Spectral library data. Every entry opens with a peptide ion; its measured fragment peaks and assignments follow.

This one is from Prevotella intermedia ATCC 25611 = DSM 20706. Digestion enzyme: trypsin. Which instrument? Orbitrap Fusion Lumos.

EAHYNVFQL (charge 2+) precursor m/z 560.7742
989.448; 110 = b8
861.388; 258 = b7
835.506; 87
833.389; 116 = a7
780.383; 81
754.794; 69
714.320; 834 = b6
713.428; 142
696.311; 133 = b6-H2O
686.326; 189 = a6
615.251; 343 = b5
612.382; 154
501.206; 73 = b4
472.783; 77
444.426; 74
382.850; 67
382.217; 74
346.155; 87
343.667; 76
338.146; 183 = b3
334.154; 81
318.160; 126
300.244; 71
284.139; 143
279.078; 74
276.133; 138 = int FQ
263.797; 69
260.160; 113 = y2
244.165; 77
243.133; 303 = y2-NH3
242.150; 378 = y2-H2O
241.565; 61
227.175; 71
223.325; 54
221.141; 65
212.937; 60
199.180; 73
193.055; 65
178.244; 245
175.119; 120
172.152; 54
170.059; 58
167.172; 50
162.141; 53
159.091; 128
147.113; 94
136.075; 225 = imm. Y
132.102; 125 = y1
130.459; 47
130.086; 59
129.102; 163
129.089; 42
129.065; 60
127.547; 41
125.071; 92
120.080; 999 = imm. F
120.076; 90
115.655; 44
110.071; 171 = imm. H
104.556; 44
101.071; 187 = imm. Q
86.096; 316 = imm. L/I
84.080; 35
84.044; 49 = imm. E-H2O
Confidence: 99%

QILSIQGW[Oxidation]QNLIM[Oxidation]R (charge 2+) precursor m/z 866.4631
1490.768; 315 = y12
1472.747; 86
1426.776; 479 = y12-CH4SO
1377.690; 443 = y11
1360.667; 100 = y11-NH3
1313.693; 608 = y11-CH4SO
1295.679; 87
1290.660; 143 = y10
1226.665; 354 = y10-CH4SO
1177.575; 475 = y9
1159.563; 136
1113.577; 756 = y9-CH4SO
1096.553; 117
1095.564; 110
1049.517; 614 = y8
1031.508; 258
992.501; 111 = y7
985.519; 825 = y8-CH4SO
974.485; 986
967.513; 156
957.464; 88
928.503; 112 = y7-CH4SO
910.489; 885
857.965; 127
856.891; 144
850.403; 245
849.380; 104
841.396; 157
835.394; 184
827.392; 113
826.393; 110
825.458; 174
820.394; 93
790.422; 186 = y6
726.423; 164 = y6-CH4SO
662.363; 138 = y5
598.365; 114 = y5-CH4SO
537.340; 166 = b5-H2O
519.331; 92
492.321; 90
488.247; 85
442.266; 275 = b4
435.238; 176 = y3
425.240; 208 = b4-NH3
424.255; 513 = b4-H2O
407.228; 430
406.244; 171
371.238; 105 = y3-CH4SO
355.234; 178 = b3
338.208; 209 = b3-NH3
337.223; 233 = b3-H2O
329.183; 120 = int SIQ
322.154; 190 = y2
242.150; 795 = b2
224.139; 237 = b2-H2O
214.154; 999 = a2
201.123; 124 = int LS
197.128; 317
196.144; 250
183.112; 122 = int LS-H2O
178.247; 250
175.119; 208 = y1
173.128; 169 = int LS-CO
129.066; 103
Confidence: 90%

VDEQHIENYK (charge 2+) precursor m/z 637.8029
1139.591; 200
1116.597; 123
965.431; 124 = b8
920.470; 211
919.466; 133
882.409; 127
844.450; 112
803.403; 314 = y6
740.364; 114
722.344; 120 = b6
720.352; 390
666.344; 204 = y5
629.335; 328
629.288; 317 = precursor-NH3^2
628.825; 498
615.821; 141
609.263; 216 = b5
607.317; 170
597.800; 256
597.297; 255
596.793; 121
588.272; 188 = y9^2
558.798; 932
553.261; 292 = y4
545.282; 113
530.756; 167 = y8^2
521.754; 178 = y8-H2O^2
498.242; 161
476.457; 115
460.736; 240
457.224; 140 = y7-H2O^2
439.191; 108
424.219; 156 = y3
310.176; 238 = y2
286.269; 90
281.580; 102
264.133; 141
251.331; 102
244.130; 115
238.118; 105
235.120; 105
234.145; 149
215.103; 220 = b2
204.135; 125
201.123; 124
187.108; 213 = a2
186.214; 109
175.119; 362
172.699; 75
161.790; 87
161.176; 88
159.112; 133
155.401; 76
147.113; 362 = y1
146.807; 110
143.334; 85
138.054; 71
136.075; 394 = imm. Y
130.086; 228 = y1-NH3
129.356; 71
129.102; 999 = y1-H2O
117.612; 71
110.071; 469 = imm. H
101.071; 90 = imm. Q
Confidence: 99%